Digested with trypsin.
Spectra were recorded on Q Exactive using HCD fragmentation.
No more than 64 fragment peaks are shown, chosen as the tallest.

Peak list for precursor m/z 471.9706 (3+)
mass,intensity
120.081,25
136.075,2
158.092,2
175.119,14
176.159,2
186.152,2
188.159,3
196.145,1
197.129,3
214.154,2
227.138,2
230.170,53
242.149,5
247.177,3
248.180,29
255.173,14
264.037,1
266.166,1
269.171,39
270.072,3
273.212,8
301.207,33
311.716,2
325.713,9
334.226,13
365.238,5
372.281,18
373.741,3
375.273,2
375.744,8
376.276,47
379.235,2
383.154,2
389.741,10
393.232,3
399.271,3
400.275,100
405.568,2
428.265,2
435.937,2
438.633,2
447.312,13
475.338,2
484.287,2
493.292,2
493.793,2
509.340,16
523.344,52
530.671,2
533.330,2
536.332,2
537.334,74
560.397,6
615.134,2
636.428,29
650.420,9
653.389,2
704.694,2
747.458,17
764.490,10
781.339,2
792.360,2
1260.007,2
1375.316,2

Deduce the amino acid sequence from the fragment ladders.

With m/z 471.9706 and charge 3+, the precursor has a neutral mass of 1412.890 Da.

Start at 19.018 (water plus a proton) and follow the y series from the C-terminus:
y1 376.276: +357.258 = K(+229.16)
y2 523.344: +147.068 = F
y3 636.428: +113.084 = L/I
y4 764.490: +128.062 = Q
Subtracting the last y ion from MH+: 649.41 = an unassigned stretch

Here is the b series, read from the N-terminus and starting from a proton (1.007):
b1 301.207: +300.200 = A with the terminal +229.16
b2 400.275: +99.068 = V
b3 537.334: +137.059 = H
b4 650.420: +113.086 = L/I

[+229.1629]-AVHLQLFK[+229.1629] is the matched peptide, and its calculated mass is 1412.891 Da. The mass differences alone cannot distinguish L from I.

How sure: 99%
Matched peaks: Imm-F (120.081), int LQ-CO (214.154), cleaved tag (230.170), int LQ (242.149), b3++ (269.171), a1 (273.212), b1 (301.207), b4++ (325.713), a2 (372.281), y1 (376.276), b5++ (389.741), b2 (400.275), a3 (509.340), y2 (523.344), b3 (537.334), y3 (636.428), b4 (650.420), y4-NH3 (747.458), y4 (764.490)